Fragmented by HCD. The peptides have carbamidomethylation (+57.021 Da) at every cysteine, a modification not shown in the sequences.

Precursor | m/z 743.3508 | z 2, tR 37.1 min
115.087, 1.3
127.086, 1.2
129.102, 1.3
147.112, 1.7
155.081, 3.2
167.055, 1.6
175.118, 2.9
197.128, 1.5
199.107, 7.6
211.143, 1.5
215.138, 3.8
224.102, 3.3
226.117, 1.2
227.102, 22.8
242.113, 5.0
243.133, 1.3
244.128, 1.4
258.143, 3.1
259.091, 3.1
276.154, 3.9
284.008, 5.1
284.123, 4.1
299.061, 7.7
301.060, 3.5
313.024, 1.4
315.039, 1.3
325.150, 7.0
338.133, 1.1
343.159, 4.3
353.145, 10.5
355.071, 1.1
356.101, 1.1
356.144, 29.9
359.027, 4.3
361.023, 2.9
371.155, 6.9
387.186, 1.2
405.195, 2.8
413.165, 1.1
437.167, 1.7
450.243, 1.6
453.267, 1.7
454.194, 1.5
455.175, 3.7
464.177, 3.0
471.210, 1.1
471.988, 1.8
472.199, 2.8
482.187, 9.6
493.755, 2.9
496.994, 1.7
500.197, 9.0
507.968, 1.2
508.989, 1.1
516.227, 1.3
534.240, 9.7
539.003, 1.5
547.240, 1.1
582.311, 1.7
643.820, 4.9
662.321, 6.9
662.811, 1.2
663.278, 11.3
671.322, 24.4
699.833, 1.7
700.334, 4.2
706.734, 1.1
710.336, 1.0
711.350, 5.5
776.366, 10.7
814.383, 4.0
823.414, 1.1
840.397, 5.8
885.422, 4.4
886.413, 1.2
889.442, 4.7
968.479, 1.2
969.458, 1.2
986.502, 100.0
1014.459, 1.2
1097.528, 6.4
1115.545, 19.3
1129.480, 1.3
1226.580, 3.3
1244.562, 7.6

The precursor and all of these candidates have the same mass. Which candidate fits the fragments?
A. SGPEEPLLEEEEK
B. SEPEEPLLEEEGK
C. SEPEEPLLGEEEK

Chosen: A (SGPEEPLLEEEEK). Matching b and y ions: 17 for A, 2 for B and 5 for C.

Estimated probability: 99%
Matched peaks:
986.502,y8
356.144,internal PEE
671.322,y11^2
227.102,internal PE
1115.545,y9
663.278,y5
776.366,y6
353.145,b4-H2O
534.240,y4
482.187,b5-H2O
500.197,b5
199.107,internal PE-CO
371.155,b4
662.321,y11-H2O^2
1097.528,y9-H2O
711.350,internal PLLEEE
242.113,b3
889.442,y7
343.159,a4
284.123,internal GPE
276.154,y2
215.138,internal LE-CO
1226.580,y10-H2O
224.102,b3-H2O
155.081,internal GP
259.091,internal EE
258.143,y2-H2O
493.755,y8^2
405.195,y3
472.199,a5
147.112,y1
582.311,internal PLLEE
453.267,internal EPLL
699.833,y12^2
211.143,internal PL
516.227,y4-H2O
129.102,y1-H2O
243.133,internal LE
662.811,y11-NH3^2
968.479,y8-H2O
127.086,internal GP-CO
387.186,y3-H2O
413.165,internal GPEE
823.414,b8
338.133,internal PEE-H2O
710.336,b7